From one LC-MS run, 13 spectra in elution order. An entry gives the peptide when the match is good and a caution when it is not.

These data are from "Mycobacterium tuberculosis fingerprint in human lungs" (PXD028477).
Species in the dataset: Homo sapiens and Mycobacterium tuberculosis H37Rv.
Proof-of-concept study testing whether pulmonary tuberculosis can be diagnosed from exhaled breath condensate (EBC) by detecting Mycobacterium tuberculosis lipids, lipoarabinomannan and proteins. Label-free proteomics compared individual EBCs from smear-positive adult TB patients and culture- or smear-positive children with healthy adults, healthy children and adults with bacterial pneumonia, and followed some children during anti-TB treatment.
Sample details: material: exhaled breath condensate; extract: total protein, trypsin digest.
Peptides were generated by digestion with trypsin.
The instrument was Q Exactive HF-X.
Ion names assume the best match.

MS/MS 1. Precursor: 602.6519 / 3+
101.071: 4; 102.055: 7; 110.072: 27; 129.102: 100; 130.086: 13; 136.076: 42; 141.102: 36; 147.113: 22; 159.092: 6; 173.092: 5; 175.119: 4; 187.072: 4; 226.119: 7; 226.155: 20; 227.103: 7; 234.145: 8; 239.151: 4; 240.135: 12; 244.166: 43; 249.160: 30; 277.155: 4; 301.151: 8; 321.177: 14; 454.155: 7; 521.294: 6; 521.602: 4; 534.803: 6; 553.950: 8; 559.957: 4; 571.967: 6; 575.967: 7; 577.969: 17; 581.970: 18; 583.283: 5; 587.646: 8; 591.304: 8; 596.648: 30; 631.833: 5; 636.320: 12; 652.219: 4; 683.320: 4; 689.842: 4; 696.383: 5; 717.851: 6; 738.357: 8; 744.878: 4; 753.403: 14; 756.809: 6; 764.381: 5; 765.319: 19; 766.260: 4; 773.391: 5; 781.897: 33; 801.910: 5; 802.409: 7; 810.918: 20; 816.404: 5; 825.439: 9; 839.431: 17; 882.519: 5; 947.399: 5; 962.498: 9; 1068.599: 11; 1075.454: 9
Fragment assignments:
* 147.113 = y1
* 244.166 = y2
* 882.519 = y7
* 1068.599 = y8
* 534.803 = y8^2
* 696.383 = y11^2
* 753.403 = y12^2
* 810.918 = y13^2
* 301.151 = b2
* 738.357 = b6
* 717.851 = b11^2
* 781.897 = b12^2
* 129.102 = y1-18
* 130.086 = y1-17
* 226.155 = y2-18
* 801.910 = y13-18^2
* 802.409 = y13-17^2
* 583.283 = b5-18
* 773.391 = b12-17^2
* 596.648 = precursor-18^3
* 101.071 = imm(Q)
* 102.055 = imm(E)
* 110.072 = imm(H)
* 159.092 = imm(W)
Likeliest peptide: K[Carbamidomethyl]DNSVHWERPQKPK
Estimated confidence: 0.60
Could also be: KD[Carbamidomethyl]NSVHWERPQKPK (0.15); none of these (0.25)

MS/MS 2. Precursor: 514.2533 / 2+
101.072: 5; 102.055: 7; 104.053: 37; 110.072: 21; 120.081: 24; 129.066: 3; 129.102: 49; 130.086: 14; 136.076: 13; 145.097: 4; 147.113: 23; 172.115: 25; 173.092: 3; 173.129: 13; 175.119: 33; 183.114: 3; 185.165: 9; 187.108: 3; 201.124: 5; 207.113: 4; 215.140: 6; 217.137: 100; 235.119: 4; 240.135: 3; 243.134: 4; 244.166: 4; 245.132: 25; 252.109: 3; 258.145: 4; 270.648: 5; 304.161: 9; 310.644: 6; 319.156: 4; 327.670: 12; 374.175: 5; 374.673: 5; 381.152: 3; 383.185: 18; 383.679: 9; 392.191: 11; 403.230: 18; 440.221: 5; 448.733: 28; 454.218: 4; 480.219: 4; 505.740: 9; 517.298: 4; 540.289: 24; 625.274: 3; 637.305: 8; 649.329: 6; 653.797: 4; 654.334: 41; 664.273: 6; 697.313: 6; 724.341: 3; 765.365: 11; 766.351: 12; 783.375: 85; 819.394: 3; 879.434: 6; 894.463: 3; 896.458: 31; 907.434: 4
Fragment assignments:
* 175.119 = y1
* 304.161 = y2
* 403.230 = y3
* 540.289 = y4
* 270.648 = y4^2
* 654.334 = y5
* 327.670 = y5^2
* 783.375 = y6
* 392.191 = y6^2
* 896.458 = y7
* 448.733 = y7^2
* 245.132 = b2
* 374.175 = b3
* 625.274 = b5
* 724.341 = b6
* 637.305 = y5-17
* 319.156 = y5-17^2
* 765.365 = y6-18
* 766.351 = y6-17
* 383.185 = y6-18^2
* 383.679 = y6-17^2
* 879.434 = y7-17
* 440.221 = y7-17^2
* 217.137 = a2
* 505.740 = precursor-17^2
* 215.140 = int(LE-28)
* 243.134 = int(LE)
* 252.109 = int(NH)
* 381.152 = int(ENH)
* 480.219 = int(ENHV)
* 102.055 = imm(E)
* 104.053 = imm(M)
* 110.072 = imm(H)
Likeliest peptide: MLENHVER
Estimated confidence: 0.99
Mass error: +0.4 ppm; Backbone bonds with an ion: 7 of 7; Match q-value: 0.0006; Organism: Homo sapiens

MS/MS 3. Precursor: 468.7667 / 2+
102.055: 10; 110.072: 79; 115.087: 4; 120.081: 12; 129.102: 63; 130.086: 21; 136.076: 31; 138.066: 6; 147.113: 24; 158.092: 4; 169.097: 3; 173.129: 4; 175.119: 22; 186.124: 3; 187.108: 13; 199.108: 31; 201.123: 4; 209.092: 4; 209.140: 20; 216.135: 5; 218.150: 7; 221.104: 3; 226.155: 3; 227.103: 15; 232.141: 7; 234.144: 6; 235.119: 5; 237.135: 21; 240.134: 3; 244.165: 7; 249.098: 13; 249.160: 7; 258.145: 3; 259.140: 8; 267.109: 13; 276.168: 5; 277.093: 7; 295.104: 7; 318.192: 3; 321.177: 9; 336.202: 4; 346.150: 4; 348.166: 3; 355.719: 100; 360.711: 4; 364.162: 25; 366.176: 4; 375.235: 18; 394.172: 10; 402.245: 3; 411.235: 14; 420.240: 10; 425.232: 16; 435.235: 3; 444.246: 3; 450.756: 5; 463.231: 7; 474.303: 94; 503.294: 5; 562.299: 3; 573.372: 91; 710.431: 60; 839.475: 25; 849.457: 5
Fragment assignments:
* 175.119 = y1
* 276.168 = y2
* 375.235 = y3
* 474.303 = y4
* 573.372 = y5
* 710.431 = y6
* 355.719 = y6^2
* 839.475 = y7
* 420.240 = y7^2
* 227.103 = b2
* 364.162 = b3
* 463.231 = b4
* 562.299 = b5
* 158.092 = y1-17
* 259.140 = y2-17
* 411.235 = y7-18^2
* 209.092 = b2-18
* 346.150 = b3-18
* 199.108 = a2
* 435.235 = a4
* 173.129 = int(VT-28)
* 201.123 = int(VT)
* 209.140 = int(HV-28)
* 237.135 = int(HV)
* 249.098 = int(EH-18)
* 267.109 = int(EH)
* 336.202 = int(HVV)
* 348.166 = int(EHV-18)
* 366.176 = int(EHV)
* 102.055 = imm(E)
* 110.072 = imm(H)
Likeliest peptide: PEHVVVTR
Estimated confidence: 0.99
Mass error: -0.0 ppm; Backbone bonds with an ion: 7 of 7; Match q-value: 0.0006; Organism: Homo sapiens

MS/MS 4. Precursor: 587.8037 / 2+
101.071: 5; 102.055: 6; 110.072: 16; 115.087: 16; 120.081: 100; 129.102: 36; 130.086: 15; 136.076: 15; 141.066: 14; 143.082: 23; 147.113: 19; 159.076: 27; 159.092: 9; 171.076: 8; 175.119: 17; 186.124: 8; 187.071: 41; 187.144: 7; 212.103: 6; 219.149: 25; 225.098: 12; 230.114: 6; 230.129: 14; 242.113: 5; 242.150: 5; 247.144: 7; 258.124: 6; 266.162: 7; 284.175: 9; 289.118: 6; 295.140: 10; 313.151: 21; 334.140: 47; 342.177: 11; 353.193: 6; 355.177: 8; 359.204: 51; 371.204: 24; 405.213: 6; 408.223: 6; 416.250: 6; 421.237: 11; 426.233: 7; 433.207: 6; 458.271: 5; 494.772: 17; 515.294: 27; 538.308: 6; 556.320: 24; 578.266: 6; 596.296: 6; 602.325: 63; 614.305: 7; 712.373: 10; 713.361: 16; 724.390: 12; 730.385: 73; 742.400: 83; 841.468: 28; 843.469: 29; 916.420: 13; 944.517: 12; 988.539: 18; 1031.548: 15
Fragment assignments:
* 147.113 = y1
* 284.175 = y2
* 371.204 = y3
* 556.320 = y4
* 742.400 = y5
* 841.468 = y6
* 421.237 = y6^2
* 988.539 = y7
* 494.772 = y7^2
* 187.071 = b2
* 334.140 = b3
* 433.207 = b4
* 129.102 = y1-18
* 130.086 = y1-17
* 266.162 = y2-18
* 353.193 = y3-18
* 538.308 = y4-18
* 724.390 = y5-18
* 159.076 = a2
* 405.213 = a4
* 219.149 = int(FV-28)
* 225.098 = int(SH)
* 247.144 = int(FV)
* 596.296 = int(WK[Carbamidomethyl]SH)
* 102.055 = imm(E)
* 110.072 = imm(H)
* 120.081 = imm(F)
* 159.092 = imm(W)
Likeliest peptide: GEFVWK[Carbamidomethyl]SHK
Estimated confidence: 0.75
Could also be: none of these (0.25)

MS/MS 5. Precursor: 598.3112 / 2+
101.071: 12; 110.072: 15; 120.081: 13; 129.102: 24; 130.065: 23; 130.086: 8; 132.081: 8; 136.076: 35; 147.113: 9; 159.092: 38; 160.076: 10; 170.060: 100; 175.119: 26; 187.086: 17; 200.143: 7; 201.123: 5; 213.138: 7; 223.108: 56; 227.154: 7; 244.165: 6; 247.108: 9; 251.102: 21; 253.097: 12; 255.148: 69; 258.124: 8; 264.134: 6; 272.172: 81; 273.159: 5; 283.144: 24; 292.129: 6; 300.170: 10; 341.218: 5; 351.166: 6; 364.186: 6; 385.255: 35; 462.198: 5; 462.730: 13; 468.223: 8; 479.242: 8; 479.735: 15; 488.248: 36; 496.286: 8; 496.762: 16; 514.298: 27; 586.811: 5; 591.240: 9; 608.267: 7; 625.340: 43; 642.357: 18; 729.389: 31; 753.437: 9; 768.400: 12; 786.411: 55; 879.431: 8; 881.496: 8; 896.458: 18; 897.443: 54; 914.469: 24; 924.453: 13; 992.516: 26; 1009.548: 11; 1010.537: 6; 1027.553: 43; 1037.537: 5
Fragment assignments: no assignments
Likeliest peptide: unassigned

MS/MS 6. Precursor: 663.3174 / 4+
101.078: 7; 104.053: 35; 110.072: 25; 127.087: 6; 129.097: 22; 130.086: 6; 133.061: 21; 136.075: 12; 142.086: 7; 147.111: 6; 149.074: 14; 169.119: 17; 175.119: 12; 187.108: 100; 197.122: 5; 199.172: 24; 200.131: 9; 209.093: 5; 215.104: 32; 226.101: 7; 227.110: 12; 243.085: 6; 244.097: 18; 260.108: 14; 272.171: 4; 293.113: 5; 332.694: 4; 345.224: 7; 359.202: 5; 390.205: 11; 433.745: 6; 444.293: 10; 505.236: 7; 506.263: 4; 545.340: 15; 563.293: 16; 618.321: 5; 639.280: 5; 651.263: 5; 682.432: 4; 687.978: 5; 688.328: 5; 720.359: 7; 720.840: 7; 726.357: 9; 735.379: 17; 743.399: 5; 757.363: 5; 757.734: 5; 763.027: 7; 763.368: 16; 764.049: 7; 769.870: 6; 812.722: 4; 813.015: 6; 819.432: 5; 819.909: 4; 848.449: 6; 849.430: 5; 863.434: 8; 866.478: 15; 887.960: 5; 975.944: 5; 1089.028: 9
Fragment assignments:
* 147.111 = y1
* 720.359 = y12^2
* 819.432 = y14^2
* 887.960 = y15^2
* 1089.028 = y19^2
* 726.357 = y19^3
* 812.722 = y21^3
* 215.104 = b2
* 130.086 = y1-17
* 187.108 = a2
* 104.053 = imm(M)
* 110.072 = imm(H)
Likeliest peptide: DVMQGTDEHVVC[Carbamidomethyl]KVQHPN[Deamidated]GNKEK
Estimated confidence: 0.30
Could also be: DVMQGTDEHVVC[Carbamidomethyl]KVQHPNGN[Deamidated]KEK (0.10); none of these (0.60)

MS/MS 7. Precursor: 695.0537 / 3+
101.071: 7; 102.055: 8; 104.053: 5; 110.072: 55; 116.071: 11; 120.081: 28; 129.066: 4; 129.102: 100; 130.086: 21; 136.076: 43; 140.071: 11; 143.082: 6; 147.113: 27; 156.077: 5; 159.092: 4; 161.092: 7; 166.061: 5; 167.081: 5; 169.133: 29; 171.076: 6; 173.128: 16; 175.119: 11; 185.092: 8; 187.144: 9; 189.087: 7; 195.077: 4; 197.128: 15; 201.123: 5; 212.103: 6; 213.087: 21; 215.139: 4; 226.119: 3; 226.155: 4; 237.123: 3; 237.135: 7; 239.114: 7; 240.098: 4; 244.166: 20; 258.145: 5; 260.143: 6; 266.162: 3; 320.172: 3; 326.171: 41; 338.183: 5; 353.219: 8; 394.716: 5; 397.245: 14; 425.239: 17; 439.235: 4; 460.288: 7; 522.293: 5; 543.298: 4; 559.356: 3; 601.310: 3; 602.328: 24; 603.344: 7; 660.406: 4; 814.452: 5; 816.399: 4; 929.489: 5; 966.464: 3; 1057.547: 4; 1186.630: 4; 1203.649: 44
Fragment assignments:
* 147.113 = y1
* 603.344 = y5
* 1203.649 = y10
* 602.328 = y10^2
* 814.452 = y14^2
* 260.143 = b2
* 129.102 = y1-18
* 130.086 = y1-17
* 258.145 = y2-17
* 1186.630 = y10-17
* 439.235 = b4-17
* 326.171 = int(PDL)
* 425.239 = int(VPDL)
* 522.293 = int(PVPDL)
* 601.310 = int(PGNFK[Carbamidomethyl])
* 101.071 = imm(Q)
* 104.053 = imm(M)
* 120.081 = imm(F)
Likeliest peptide: MKPVPDLVPGNFK[Carbamidomethyl]SQLQK
Estimated confidence: 0.35
Could also be: none of these (0.65)

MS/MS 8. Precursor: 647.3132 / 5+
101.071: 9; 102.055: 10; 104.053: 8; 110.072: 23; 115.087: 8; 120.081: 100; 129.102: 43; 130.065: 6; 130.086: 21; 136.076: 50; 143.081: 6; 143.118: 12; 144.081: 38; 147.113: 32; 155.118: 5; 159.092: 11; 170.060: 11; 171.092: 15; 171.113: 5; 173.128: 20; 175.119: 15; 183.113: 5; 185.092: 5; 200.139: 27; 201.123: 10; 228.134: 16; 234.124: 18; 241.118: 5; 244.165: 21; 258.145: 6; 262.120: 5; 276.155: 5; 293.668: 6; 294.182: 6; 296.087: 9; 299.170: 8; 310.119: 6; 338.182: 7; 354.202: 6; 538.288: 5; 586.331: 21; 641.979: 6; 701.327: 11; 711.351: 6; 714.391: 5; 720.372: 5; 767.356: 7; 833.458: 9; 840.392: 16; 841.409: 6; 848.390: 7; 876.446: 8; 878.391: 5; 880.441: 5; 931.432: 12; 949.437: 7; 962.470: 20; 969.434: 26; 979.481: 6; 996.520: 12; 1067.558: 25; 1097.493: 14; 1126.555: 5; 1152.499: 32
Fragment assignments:
* 147.113 = y1
* 276.155 = y2
* 538.288 = y4
* 767.356 = y6
* 880.441 = y7
* 876.446 = y14^2
* 962.470 = y16^2
* 641.979 = y16^3
* 701.327 = b6
* 848.390 = b7
* 949.437 = b8
* 129.102 = y1-18
* 130.086 = y1-17
* 258.145 = y2-18
* 931.432 = b8-18
* 101.071 = imm(Q)
* 102.055 = imm(E)
* 110.072 = imm(H)
* 120.081 = imm(F)
* 136.076 = imm(Y)
Likeliest peptide: LYHSEAFTVNFGDTEEAKK[Carbamidomethyl]QINDYVEK
Estimated confidence: 0.15
Could also be: LYHSEAFTVNFGDTEEAK[Carbamidomethyl]KQINDYVEK (0.15); none of these (0.70)

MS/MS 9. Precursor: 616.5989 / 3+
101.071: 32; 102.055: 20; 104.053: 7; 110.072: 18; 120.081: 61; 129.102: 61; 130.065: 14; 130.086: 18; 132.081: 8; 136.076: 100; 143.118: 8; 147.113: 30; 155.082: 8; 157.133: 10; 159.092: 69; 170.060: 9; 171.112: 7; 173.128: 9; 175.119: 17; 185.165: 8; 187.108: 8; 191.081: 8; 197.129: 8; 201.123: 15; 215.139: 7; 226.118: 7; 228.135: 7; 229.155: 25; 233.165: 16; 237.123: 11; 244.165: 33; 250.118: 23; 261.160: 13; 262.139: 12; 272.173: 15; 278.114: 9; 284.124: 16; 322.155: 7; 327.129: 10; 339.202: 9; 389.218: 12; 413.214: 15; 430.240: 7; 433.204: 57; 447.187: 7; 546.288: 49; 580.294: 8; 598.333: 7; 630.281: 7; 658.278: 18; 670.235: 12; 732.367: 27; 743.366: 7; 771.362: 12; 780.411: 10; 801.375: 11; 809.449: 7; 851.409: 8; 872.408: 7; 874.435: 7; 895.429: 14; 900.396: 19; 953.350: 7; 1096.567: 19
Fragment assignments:
* 147.113 = y1
* 262.139 = y2
* 433.204 = y4
* 546.288 = y5
* 732.367 = y6
* 895.429 = y7
* 278.114 = b2
* 670.235 = b5
* 953.350 = b8
* 129.102 = y1-18
* 130.086 = y1-17
* 250.118 = a2
* 284.124 = int(PGE)
* 447.187 = int(PGEY)
* 102.055 = imm(E)
* 136.076 = imm(Y)
* 159.092 = imm(W)
Likeliest peptide: NYC[Cysteinyl]GLPGEYWLGNDK
Estimated confidence: 0.85
Could also be: none of these (0.15)
Mass error: +5.1 ppm; Backbone bonds with an ion: 8 of 14; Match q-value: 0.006; Organism: Homo sapiens

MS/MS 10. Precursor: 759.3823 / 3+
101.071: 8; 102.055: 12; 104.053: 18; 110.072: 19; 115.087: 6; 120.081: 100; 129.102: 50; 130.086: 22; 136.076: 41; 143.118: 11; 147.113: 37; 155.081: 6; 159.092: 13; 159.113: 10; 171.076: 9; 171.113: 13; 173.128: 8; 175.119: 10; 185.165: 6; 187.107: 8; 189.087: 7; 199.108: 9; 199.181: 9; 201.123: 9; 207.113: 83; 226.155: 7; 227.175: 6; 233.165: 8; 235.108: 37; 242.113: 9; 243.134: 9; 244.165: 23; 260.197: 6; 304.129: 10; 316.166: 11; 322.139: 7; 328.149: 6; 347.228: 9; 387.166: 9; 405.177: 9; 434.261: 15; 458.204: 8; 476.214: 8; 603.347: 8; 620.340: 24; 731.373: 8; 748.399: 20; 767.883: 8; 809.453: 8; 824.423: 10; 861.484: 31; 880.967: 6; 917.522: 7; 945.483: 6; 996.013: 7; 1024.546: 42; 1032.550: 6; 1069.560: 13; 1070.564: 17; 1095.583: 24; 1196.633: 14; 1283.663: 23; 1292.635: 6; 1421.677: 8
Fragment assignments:
* 147.113 = y1
* 603.347 = y5
* 917.522 = y7
* 1032.550 = y8
* 1292.635 = y10
* 1421.677 = y11
* 767.883 = y12^2
* 824.423 = y13^2
* 880.967 = y14^2
* 945.483 = y15^2
* 996.013 = y16^2
* 387.166 = b4
* 129.102 = y1-18
* 130.086 = y1-17
* 102.055 = imm(E)
* 104.053 = imm(M)
* 159.092 = imm(W)
Likeliest peptide: MGPTELLIEMEDWKGDK[Carbamidomethyl]VK
Estimated confidence: 0.65
Could also be: MGPTELLIEMEDWKGD[Carbamidomethyl]KVK (0.05); none of these (0.30)

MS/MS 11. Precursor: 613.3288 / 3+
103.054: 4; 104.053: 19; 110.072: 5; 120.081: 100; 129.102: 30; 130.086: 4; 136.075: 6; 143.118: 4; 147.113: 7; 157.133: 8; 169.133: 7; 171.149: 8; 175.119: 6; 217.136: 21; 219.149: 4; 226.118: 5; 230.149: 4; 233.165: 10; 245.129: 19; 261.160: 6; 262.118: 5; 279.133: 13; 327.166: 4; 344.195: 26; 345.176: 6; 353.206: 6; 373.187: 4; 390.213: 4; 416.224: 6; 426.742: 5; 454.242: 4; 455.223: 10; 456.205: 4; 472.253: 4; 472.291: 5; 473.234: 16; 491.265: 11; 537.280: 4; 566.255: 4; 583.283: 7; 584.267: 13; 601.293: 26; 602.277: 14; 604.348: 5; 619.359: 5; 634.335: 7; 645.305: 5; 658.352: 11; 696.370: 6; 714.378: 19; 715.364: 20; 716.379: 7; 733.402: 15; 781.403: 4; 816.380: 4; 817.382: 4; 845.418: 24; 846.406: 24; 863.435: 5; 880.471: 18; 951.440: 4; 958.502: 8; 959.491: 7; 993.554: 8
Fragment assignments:
* 147.113 = y1
* 230.149 = y2
* 344.195 = y3
* 472.253 = y4
* 601.293 = y5
* 714.378 = y6
* 845.418 = y7
* 958.502 = y8
* 262.118 = b2
* 390.213 = b3
* 634.335 = b5
* 733.402 = b6
* 880.471 = b7
* 993.554 = b8
* 129.102 = y1-18
* 130.086 = y1-17
* 327.166 = y3-17
* 454.242 = y4-18
* 455.223 = y4-17
* 583.283 = y5-18
* 584.267 = y5-17
* 696.370 = y6-18
* 373.187 = b3-17
* 716.379 = b6-17
* 233.165 = int(FL-28)
* 245.129 = int(PF)
* 261.160 = int(FL)
* 472.291 = int(KPFV)
* 491.265 = int(PFVF)
* 604.348 = int(PFVFL)
* 104.053 = imm(M)
* 120.081 = imm(F)
Likeliest peptide: FNKPFVFLMIEQNT[Dehydrated]K
Estimated confidence: 0.90
Mass error: +2.7 ppm; Backbone bonds with an ion: 12 of 14; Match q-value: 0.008; Organism: Homo sapiens

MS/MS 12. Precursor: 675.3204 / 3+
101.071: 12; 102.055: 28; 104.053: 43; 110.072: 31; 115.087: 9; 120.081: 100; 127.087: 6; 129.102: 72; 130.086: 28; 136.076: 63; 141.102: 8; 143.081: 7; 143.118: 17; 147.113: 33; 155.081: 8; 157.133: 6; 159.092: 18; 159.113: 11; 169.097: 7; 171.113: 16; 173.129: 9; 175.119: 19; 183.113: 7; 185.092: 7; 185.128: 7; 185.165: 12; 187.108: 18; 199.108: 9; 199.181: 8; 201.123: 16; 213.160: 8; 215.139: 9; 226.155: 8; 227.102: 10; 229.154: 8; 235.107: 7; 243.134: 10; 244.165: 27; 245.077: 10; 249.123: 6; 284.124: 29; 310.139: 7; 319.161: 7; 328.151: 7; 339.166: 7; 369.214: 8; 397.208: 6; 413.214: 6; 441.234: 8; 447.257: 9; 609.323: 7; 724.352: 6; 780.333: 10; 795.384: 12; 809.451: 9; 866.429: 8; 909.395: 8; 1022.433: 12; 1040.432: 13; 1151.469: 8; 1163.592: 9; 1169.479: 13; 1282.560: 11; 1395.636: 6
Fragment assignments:
* 147.113 = y1
* 319.161 = y3
* 447.257 = y4
* 909.395 = y7
* 1040.432 = y8
* 1169.479 = y9
* 1282.560 = y10
* 1395.636 = y11
* 129.102 = y1-18
* 130.086 = y1-17
* 1022.433 = y8-18
* 1151.469 = y9-18
* 310.139 = int(PTE-18)
* 328.151 = int(PTE)
* 441.234 = int(PTEL)
* 102.055 = imm(E)
* 104.053 = imm(M)
* 159.092 = imm(W)
Likeliest peptide: MGPTELLIEMEDW[Dioxidation]KGDK
Estimated confidence: 0.85
Could also be: none of these (0.15)
Mass error: +5.7 ppm; Backbone bonds with an ion: 8 of 16; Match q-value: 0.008; Organism: Homo sapiens

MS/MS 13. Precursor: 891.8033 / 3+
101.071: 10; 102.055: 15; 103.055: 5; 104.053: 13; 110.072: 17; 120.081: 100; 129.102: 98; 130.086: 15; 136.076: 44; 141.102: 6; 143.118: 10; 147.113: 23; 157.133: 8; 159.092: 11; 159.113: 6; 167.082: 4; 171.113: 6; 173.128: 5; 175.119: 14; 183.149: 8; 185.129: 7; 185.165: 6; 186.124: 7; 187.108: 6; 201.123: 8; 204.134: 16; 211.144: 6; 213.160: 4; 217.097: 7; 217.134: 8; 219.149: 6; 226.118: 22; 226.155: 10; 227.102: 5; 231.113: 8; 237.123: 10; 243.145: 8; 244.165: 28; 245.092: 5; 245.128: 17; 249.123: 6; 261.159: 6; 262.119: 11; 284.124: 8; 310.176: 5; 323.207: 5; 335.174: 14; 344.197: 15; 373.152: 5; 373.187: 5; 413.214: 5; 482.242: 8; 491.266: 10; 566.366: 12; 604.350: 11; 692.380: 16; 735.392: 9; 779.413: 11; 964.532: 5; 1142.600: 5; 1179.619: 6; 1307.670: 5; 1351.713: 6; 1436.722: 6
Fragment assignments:
* 147.113 = y1
* 204.134 = y2
* 335.174 = y3
* 482.242 = y4
* 692.380 = y6
* 779.413 = y7
* 964.532 = y8
* 1179.619 = y10
* 1307.670 = y11
* 1436.722 = y12
* 1142.600 = y19^2
* 262.119 = b2
* 129.102 = y1-18
* 130.086 = y1-17
* 186.124 = y2-18
* 187.108 = y2-17
* 245.092 = b2-17
* 373.187 = b3-17
* 344.197 = int(PFV)
* 491.266 = int(PFVF)
* 604.350 = int(PFVFL)
* 735.392 = int(PFVFLM)
* 101.071 = imm(Q)
* 102.055 = imm(E)
* 104.053 = imm(M)
* 120.081 = imm(F)
Likeliest peptide: FNKPFVFLMIEQNTK[Carbamidomethyl]SPLFMGK
Estimated confidence: 0.90
Mass error: +0.8 ppm; Backbone bonds with an ion: 12 of 21; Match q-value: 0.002; Organism: Homo sapiens